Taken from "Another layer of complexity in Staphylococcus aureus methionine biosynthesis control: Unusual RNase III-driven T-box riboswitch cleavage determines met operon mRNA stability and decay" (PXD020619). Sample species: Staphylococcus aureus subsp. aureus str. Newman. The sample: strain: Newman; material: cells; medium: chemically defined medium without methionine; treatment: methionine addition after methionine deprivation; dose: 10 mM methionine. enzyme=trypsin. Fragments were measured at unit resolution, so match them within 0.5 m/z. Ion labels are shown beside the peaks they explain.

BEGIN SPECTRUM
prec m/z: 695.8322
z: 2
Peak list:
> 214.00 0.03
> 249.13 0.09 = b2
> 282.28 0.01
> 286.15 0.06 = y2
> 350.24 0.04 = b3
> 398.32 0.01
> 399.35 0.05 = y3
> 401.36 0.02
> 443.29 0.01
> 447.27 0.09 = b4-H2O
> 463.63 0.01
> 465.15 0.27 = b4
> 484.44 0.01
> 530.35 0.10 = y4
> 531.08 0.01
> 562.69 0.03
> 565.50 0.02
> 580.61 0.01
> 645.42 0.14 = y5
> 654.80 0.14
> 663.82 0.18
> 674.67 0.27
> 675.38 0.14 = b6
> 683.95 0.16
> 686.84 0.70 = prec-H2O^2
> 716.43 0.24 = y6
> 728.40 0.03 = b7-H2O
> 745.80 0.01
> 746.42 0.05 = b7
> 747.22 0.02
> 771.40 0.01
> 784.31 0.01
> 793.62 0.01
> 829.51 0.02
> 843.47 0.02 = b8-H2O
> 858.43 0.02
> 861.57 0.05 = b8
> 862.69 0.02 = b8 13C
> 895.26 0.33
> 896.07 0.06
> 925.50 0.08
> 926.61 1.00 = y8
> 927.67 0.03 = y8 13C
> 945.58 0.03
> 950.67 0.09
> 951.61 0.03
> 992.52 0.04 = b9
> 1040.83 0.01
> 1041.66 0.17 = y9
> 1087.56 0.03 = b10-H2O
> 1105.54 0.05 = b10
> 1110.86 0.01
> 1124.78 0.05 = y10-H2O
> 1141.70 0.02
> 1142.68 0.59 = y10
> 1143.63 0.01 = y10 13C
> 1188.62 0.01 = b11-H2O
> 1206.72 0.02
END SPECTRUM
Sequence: TM[+15.9949]TDPIADMLTR[+10.0083] (0.99)
Mods: oxidation on M2 and a heavy SILAC label on R12; Monoisotopic mass: 1389.6508 Da; Precursor error: -0.7 ppm; Share of listed intensity explained: 71%; Bond coverage: 8 of 11; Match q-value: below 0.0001; Source protein: Small ribosomal subunit protein uS8 (rpsH, A6QJ78); Residues: 2-13; Protein's organism: Staphylococcus aureus; Neutral mass: 1389.650 Da